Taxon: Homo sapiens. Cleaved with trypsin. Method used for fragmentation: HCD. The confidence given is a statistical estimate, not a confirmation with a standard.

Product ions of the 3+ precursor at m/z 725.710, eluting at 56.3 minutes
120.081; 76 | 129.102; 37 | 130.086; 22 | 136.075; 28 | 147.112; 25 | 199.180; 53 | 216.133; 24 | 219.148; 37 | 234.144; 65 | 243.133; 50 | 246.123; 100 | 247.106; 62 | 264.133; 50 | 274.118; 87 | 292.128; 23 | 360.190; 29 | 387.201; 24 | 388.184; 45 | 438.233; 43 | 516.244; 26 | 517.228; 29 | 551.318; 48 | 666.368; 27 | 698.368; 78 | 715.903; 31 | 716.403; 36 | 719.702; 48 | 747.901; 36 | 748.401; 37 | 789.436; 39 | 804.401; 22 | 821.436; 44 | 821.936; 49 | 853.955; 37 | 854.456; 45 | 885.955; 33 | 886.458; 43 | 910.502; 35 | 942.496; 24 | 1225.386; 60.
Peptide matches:
#1 QYIEFVADRLM[Oxidation]LELGFSK | 99%
Elemental formula: C100H155N23O29S
Bonds covered: 9 of 17
Protein: Ribonucleoside-diphosphate reductase subunit M2 (RRM2, P31350)
Protein positions: 322-339
Protein's organism: Homo sapiens
Measured neutral mass: 2174.108 Da
Stretches of unproven order: Q1-Y2, A7-E13, G15-F16
Fragment annotation:
b2-H2O 274.118
y12^2+ 698.368
imm F 120.081
y2 234.144
a2 264.133
int. IE 243.133
y14^2+ M+1 821.936
y5 551.318
p-H2O^3+ 719.702
y15-CH4SO^2+ M+1 854.456
b3-NH3 388.184
y14^2+ 821.436
y15^2+ M+1 886.458
y4 438.233
y14-CH4SO^2+ 789.436
y1-H2O 129.102
y13^2+ M+1 748.401
y15-CH4SO^2+ 853.955
y13-CH4SO^2+ M+1 716.403
y13^2+ 747.901
y16-CH4SO^2+ 910.502
y15^2+ 885.955
y13-CH4SO^2+ 715.903
b4-NH3 517.228
imm Y 136.075
y12-CH4SO^2+ 666.368
b4-H2O 516.244
y1 147.112
y16^2+ 942.496
y2-H2O 216.133
b3-H2O 387.201
b2 292.128
y1-NH3 130.086